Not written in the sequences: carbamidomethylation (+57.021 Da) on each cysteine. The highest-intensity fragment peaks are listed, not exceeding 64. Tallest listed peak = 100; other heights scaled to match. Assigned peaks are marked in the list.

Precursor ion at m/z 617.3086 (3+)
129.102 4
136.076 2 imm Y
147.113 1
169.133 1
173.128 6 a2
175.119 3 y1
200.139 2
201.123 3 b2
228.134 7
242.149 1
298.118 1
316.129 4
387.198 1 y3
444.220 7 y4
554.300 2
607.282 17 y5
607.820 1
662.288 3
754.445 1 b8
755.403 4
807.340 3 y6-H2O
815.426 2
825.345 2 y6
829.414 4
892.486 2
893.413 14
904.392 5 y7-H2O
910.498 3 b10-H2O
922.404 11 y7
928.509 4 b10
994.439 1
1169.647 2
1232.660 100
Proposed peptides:
  TVAKPVASSSPW(diox)YGPDR 90%
Modifications: dioxidation on W12 | Bonds covered: 8 of 16 | Neutral mass: 1848.904 Da | Order not fixed by the main ion series: T1-V2, A3-S8, P15-D16

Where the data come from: The sample analysed here came from Nicotiana benthamiana. Digested with trypsin. Where isotope peaks gave a fragment's charge, it was converted to its singly charged m/z.